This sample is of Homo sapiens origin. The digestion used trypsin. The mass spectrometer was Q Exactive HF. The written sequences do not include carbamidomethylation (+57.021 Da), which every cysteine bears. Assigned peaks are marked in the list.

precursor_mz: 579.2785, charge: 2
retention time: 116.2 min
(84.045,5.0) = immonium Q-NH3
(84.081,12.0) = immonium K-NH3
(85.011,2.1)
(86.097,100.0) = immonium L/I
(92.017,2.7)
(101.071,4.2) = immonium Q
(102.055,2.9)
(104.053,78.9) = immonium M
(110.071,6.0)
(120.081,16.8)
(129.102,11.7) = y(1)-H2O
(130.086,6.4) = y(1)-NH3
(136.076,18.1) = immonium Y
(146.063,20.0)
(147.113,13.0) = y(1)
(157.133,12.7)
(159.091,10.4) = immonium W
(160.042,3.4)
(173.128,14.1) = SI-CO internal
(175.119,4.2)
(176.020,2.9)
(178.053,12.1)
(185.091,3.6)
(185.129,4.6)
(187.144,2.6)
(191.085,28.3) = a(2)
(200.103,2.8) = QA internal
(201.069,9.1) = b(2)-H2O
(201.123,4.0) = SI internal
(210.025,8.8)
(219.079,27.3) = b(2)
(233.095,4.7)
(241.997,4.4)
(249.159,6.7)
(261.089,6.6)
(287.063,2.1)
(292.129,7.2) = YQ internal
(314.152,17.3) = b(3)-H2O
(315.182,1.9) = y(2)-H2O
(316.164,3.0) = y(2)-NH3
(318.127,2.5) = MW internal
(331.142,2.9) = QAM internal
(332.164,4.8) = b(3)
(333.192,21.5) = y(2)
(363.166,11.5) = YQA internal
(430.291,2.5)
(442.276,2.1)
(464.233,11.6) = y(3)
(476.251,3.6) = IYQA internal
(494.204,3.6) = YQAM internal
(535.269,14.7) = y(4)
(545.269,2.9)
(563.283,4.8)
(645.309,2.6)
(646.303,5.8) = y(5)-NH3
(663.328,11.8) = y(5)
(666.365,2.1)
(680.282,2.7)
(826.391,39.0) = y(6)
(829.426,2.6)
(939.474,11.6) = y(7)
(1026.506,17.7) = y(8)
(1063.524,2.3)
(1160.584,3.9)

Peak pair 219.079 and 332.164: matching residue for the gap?
Measured gap 113.085 versus residue mass 113.084: a match to leucine or isoleucine (L/I).

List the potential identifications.
#1 MSIYQAMWK - very strong, 99%

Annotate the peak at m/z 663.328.
m/z 663.328 is assigned as y(5), that is, the last 5 residues (QAMWK), charge 1+.

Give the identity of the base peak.
Peak at m/z 86.097, assigned immonium L/I: the immonium ion of leucine or isoleucine.

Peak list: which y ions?
y1, y2, y3, y4, y5, y6, y7 and y8.